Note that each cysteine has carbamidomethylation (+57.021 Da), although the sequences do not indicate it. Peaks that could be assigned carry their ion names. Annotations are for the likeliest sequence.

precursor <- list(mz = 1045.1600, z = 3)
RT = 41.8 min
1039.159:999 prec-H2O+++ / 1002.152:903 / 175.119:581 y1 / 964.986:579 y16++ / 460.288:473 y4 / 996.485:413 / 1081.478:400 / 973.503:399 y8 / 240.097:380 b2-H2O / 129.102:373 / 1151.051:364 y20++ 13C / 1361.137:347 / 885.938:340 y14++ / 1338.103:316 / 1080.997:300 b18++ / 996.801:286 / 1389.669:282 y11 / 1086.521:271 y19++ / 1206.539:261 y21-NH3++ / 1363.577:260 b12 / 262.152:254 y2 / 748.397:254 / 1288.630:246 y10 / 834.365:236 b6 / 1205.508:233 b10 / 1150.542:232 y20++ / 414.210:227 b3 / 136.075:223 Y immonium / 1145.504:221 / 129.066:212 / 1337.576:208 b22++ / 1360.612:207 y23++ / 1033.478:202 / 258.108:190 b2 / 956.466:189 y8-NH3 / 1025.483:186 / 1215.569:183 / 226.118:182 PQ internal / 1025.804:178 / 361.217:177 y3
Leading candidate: EQRYQEQGGEASPQRTWEQQQEVVSR - 0.99
PTMs: none; Monoisotopic mass: 3132.4609 Da; Mass error: -0.9 ppm; Matched intensity: 65%; Precursor neutral mass: 3132.458 Da; Stretches of unproven order: E1-Q2, Y4-E6, G8-E10, A11-S12, P13-R15, W17-E18, Q19-E22

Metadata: The sample was taken from Homo sapiens. Proteins were digested with trypsin. MS2 fragmentation method: HCD.